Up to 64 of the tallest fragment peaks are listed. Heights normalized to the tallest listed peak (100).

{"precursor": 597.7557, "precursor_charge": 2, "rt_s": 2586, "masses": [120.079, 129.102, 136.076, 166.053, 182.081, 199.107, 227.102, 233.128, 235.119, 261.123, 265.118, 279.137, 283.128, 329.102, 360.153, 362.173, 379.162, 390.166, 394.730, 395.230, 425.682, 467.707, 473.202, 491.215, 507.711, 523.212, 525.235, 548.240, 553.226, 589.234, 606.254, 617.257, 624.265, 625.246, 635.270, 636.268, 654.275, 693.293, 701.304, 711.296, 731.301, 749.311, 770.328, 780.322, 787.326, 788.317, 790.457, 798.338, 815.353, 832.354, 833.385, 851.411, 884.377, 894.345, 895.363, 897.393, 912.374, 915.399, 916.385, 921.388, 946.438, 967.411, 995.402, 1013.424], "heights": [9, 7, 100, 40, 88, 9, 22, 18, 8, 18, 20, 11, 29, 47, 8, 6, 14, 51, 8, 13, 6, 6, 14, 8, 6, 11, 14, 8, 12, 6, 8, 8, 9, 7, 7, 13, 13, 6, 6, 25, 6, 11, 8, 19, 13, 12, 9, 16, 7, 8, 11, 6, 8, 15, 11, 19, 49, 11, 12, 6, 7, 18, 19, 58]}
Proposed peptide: PYEYTGSNTY
Reliability: tentative
Competing matches: YPEYTGSNTY, doubtful
These differ by one swap of neighbours.
Neutral mass: 1193.497 Da
Peaks accounted for, assuming the first: imm. Y = 136.076; y1 = 182.081; a2 = 233.128; b2 = 261.123; y2-H2O = 265.118; y2 = 283.128; int(TGSN) = 360.153; a3 = 362.173; y3-H2O = 379.162; b3 = 390.166; y5-H2O = 523.212; a4 = 525.235; b4 = 553.226; p-NH3^2+ = 589.234; y6-H2O = 624.265; y6-NH3 = 625.246; b5-H2O = 636.268; b5 = 654.275; b6-H2O = 693.293; b6 = 711.296; b7-H2O = 780.322; y7-H2O = 787.326; y7-NH3 = 788.317; b7 = 798.338; a8 = 884.377; b8 = 912.374; b9-H2O = 995.402; b9 = 1013.424

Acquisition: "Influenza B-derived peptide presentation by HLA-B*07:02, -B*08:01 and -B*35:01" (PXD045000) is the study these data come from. Derived from Homo sapiens. The peptides under study were measured in the absence of a protease digestion step. Note that the instrument was Q Exactive.